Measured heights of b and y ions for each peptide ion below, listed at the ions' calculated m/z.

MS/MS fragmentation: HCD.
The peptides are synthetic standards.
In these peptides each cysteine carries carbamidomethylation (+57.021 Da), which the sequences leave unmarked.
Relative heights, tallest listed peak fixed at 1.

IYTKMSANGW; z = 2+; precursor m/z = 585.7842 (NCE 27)
205.10	0.32 <y1>
262.12	0.40 <y2>
277.15	0.38 <b2>
376.16	0.05 <y3>
378.20	0.07 <b3>
447.20	0.01 <y4>
483.74	0.02 <b9²⁺>
506.30	0.02 <b4>
529.24	0.02 <y9²⁺>
534.23	0.04 <y5>
637.34	0.06 <b5>
665.27	0.04 <y6>
724.37	0.06 <b6>
793.37	0.12 <y7>
795.41	0.08 <b7>
894.41	1.00 <y8>
909.45	0.12 <b8>
966.47	0.16 <b9>
1057.48	0.33 <y9>

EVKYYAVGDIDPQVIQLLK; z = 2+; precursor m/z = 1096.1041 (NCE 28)
147.11	0.03 <y1>
229.12	0.02 <b2>
260.20	0.08 <y2>
357.21	0.13 <b3>
373.28	0.10 <y3>
501.34	0.18 <y4>
520.28	0.34 <b4>
614.42	0.19 <y5>
683.34	0.25 <b5>
713.49	0.05 <y6>
739.86	0.02 <b13²⁺>
754.38	0.23 <b6>
789.40	0.05 <b14²⁺>
845.94	0.02 <b15²⁺>
853.45	0.39 <b7>
909.97	0.07 <b16²⁺>
910.47	0.14 <b8>
918.00	0.03 <y16²⁺>
938.60	1.00 <y8>
966.51	0.12 <b17²⁺>
982.05	0.32 <y17²⁺>
1023.05	0.05 <b18²⁺>
1025.49	0.19 <b9>
1031.58	0.11 <y18²⁺>
1053.63	0.27 <y9>
1138.58	0.12 <b10>
1166.71	0.25 <y10>
1253.60	0.35 <b11>
1281.74	0.16 <y11>
1338.76	0.82 <y12>
1437.83	0.26 <y13>
1478.72	0.01 <b13>
1508.87	0.24 <y14>
1577.78	0.03 <b14>
1671.93	0.12 <y15>
1690.87	0.03 <b15>
1834.99	0.06 <y16>

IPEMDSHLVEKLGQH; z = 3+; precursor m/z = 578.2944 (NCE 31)
156.08	0.50 <y1>
211.14	0.09 <b2>
284.14	0.01 <y2>
291.67	0.01 <y5²⁺>
340.19	0.02 <b3>
341.16	0.10 <y3>
405.68	0.25 <b7²⁺>
405.73	0.02 <y7²⁺>
454.24	0.09 <y4>
462.22	0.04 <b8²⁺>
511.75	0.02 <b9²⁺>
530.80	0.05 <y9²⁺>
574.31	0.20 <y10²⁺>
576.27	0.01 <b10²⁺>
582.34	0.09 <y5>
586.25	0.03 <b5>
631.83	0.11 <y11²⁺>
640.32	0.04 <b11²⁺>
696.86	0.07 <b12²⁺>
697.35	0.39 <y12²⁺>
711.38	0.20 <y6>
761.87	0.46 <y13²⁺>
810.40	1.00 <y14²⁺>
923.53	0.10 <y8>
1060.59	0.01 <y9>
1147.62	0.02 <y10>
1279.64	0.02 <b11>

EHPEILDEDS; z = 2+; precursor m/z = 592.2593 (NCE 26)
106.05	0.30 <y1>
221.08	0.85 <y2>
267.11	0.31 <b2>
350.12	0.07 <y3>
360.19	0.04 <b6²⁺>
417.70	0.12 <b7²⁺>
465.15	0.13 <y4>
482.22	0.20 <b8²⁺>
493.20	0.14 <b4>
539.74	0.31 <b9²⁺>
578.23	0.10 <y5>
606.29	0.72 <b5>
691.31	0.02 <y6>
719.37	1.00 <b6>
834.40	0.76 <b7>
917.41	0.07 <y8>
963.44	0.95 <b8>
1078.47	0.47 <b9>

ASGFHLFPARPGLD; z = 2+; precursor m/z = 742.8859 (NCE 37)
159.08	0.03 <b2>
216.10	0.02 <b3>
247.13	0.03 <y2>
304.15	0.02 <y3>
363.17	0.01 <b4>
401.20	0.27 <y4>
500.23	0.35 <b5>
557.30	0.03 <y5>
561.81	0.04 <y10²⁺>
613.31	0.17 <b6>
628.34	0.06 <y6>
725.39	0.92 <y7>
760.38	0.07 <b7>
872.46	1.00 <y8>
985.55	0.73 <y9>
1122.61	0.19 <y10>
1326.70	0.02 <y12>

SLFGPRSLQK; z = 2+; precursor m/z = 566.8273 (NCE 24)
147.11	0.44 <y1>
201.12	0.40 <b2>
275.17	0.06 <y2>
348.19	0.11 <b3>
393.24	0.14 <y7²⁺>
405.21	0.05 <b4>
466.77	1.00 <y8²⁺>
523.31	0.15 <y9²⁺>
728.44	0.17 <y6>
785.46	0.52 <y7>
858.48	0.31 <b8>
932.53	0.53 <y8>
986.54	0.75 <b9>

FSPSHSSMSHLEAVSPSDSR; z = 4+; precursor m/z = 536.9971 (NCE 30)
175.12	0.06 <y1>
235.11	0.31 <b2>
262.15	0.81 <y2>
281.14	0.64 <y5²⁺>
324.65	0.15 <y6²⁺>
377.18	0.17 <y3>
464.21	0.49 <y4>
543.23	0.17 <b10²⁺>
561.26	1.00 <b16³⁺>
561.26	1.00 <y5>
576.27	0.04 <y16³⁺>
599.77	0.05 <b11²⁺>
637.63	0.25 <y18³⁺>
648.29	0.49 <y6>
664.29	0.41 <b12²⁺>
666.64	0.16 <y19³⁺>
699.81	0.86 <b13²⁺>
747.36	0.17 <y7>
749.34	0.25 <b14²⁺>
792.86	0.12 <b15²⁺>
795.36	0.11 <y15²⁺>
818.40	0.19 <y8>
947.44	0.19 <y9>
1060.53	0.04 <y10>

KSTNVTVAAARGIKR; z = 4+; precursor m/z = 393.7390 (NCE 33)
159.09	0.01 <b3²⁺>
175.12	0.27 <y1>
216.13	0.01 <b2>
265.65	0.01 <b5²⁺>
281.52	0.02 <y8³⁺>
303.21	0.02 <y2>
314.54	0.01 <y9³⁺>
316.17	0.03 <b6²⁺>
317.18	0.02 <b3>
348.22	0.01 <y10³⁺>
350.73	0.05 <y6²⁺>
386.25	0.23 <y7²⁺>
416.30	0.01 <y3>
421.77	1.00 <y8²⁺>
431.22	0.17 <b4>
471.30	0.86 <y9²⁺>
473.32	0.04 <y4>
521.83	0.48 <y10²⁺>
530.29	0.15 <b5>
571.36	0.01 <y11²⁺>
628.38	0.01 <y12²⁺>
631.34	0.04 <b6>
730.41	0.01 <b7>